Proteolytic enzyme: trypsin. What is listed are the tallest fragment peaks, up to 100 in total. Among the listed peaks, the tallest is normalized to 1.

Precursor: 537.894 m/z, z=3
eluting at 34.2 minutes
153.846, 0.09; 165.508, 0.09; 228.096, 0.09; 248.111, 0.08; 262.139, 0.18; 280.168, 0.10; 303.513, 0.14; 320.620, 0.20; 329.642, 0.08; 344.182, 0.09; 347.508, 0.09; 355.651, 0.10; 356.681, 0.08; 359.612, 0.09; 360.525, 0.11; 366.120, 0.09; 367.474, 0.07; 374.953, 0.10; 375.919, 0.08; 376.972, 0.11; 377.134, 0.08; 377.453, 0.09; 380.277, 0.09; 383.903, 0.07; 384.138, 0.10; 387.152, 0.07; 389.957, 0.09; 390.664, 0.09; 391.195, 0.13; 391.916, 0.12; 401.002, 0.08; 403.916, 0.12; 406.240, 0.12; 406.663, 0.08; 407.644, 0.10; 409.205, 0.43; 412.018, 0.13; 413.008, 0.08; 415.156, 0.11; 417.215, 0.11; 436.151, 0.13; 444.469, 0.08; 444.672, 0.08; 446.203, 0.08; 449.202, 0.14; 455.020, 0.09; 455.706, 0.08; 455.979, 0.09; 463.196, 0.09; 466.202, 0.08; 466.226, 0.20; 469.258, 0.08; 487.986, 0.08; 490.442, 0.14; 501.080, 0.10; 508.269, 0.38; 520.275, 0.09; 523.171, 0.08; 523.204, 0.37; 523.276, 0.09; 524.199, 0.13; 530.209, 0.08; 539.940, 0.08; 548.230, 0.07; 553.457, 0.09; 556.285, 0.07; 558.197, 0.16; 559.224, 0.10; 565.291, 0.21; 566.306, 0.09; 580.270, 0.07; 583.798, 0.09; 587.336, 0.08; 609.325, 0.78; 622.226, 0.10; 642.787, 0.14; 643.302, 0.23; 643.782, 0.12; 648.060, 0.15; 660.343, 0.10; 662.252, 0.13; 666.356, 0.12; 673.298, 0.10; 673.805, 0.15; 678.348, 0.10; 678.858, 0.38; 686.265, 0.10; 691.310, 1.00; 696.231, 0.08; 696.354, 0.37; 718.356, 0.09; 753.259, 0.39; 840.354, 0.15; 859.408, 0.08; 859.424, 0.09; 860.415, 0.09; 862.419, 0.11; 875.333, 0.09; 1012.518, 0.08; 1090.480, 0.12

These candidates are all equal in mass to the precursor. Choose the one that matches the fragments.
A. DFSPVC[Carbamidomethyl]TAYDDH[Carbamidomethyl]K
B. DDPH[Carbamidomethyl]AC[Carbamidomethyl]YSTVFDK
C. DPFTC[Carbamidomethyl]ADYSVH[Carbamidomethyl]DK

B
Totals of matched b and y ions: 0 for A, 11 for B and 1 for C.

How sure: 90%
Fragment matches:
262.139: y(2)
377.134: b(6)++
391.195: y(3)-H2O
409.205: y(3)
508.269: y(4)
523.204: internal PH[Carbamidomethyl]AC[Carbamidomethyl]
609.325: y(5)
642.787: y(10)++
678.348: y(6)-H2O
686.265: internal PH[Carbamidomethyl]AC[Carbamidomethyl]Y
691.310: y(11)++
696.354: y(6)
753.259: b(6)
859.424: y(7)
1090.480: y(9)